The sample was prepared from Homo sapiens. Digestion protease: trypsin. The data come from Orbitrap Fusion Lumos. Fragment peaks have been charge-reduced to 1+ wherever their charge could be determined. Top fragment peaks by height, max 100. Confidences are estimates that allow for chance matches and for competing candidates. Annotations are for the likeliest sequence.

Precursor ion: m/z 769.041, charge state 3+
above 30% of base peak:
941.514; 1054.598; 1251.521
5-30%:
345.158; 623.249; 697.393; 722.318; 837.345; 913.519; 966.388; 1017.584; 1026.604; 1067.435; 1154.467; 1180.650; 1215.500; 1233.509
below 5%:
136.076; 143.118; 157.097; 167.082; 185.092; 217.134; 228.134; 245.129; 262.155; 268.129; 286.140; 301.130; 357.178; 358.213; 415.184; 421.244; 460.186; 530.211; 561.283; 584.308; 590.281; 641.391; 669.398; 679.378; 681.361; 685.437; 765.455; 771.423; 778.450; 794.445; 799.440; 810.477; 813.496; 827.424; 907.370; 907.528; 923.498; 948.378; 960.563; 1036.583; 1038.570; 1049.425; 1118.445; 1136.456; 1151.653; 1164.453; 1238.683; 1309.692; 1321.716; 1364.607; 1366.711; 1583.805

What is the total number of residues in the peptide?
The peptide is 18 residues long.

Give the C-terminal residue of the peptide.
R = arginine.

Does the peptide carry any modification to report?
Yes. Modification(s): a heavy SILAC label on K1, carbamidomethylation on C17 and a heavy SILAC label on R18.

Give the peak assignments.
345.16 → y(2)
460.19 → y(3)
623.25 → y(4)
722.32 → y(5)
837.35 → y(6)
966.39 → y(7)
1067.44 → y(8)
1154.47 → y(9)
1251.52 → y(10)
1364.61 → y(11)
421.24 → b(3)
584.31 → b(4)
697.39 → b(5)
794.45 → b(6)
941.51 → b(7)
1054.60 → b(8)
1151.65 → b(9)
1238.68 → b(10)
1583.81 → b(13)
948.38 → y(7)-18
1049.43 → y(8)-18
1136.46 → y(9)-18
1233.51 → y(10)-18
679.38 → b(5)-18
923.50 → b(7)-18
1036.58 → b(8)-18
1321.72 → b(11)-18
669.40 → a(5)
913.52 → a(7)
1026.60 → a(8)
157.10 → int. PS-28
167.08 → int. PS-18
185.09 → int. PS
217.13 → int. PF-28
245.13 → int. PF
268.13 → int. PST-18
286.14 → int. PST
301.13 → int. HY
358.21 → int. LPF
415.18 → int. PSTE
530.21 → int. PSTED
561.28 → int. FHYL
136.08 → Y immonium

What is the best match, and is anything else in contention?
K(+8)FHYLPFLPSTEDVYDC(cam)R(+10)
ID confidence: 0.99

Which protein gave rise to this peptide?
HLA class II histocompatibility antigen, DR alpha chain (HLA-DRA, P01903), residues 172 to 189.

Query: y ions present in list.
y2, y3, y4, y5, y6, y7, y8, y9, y10 and y11.

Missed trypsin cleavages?
No.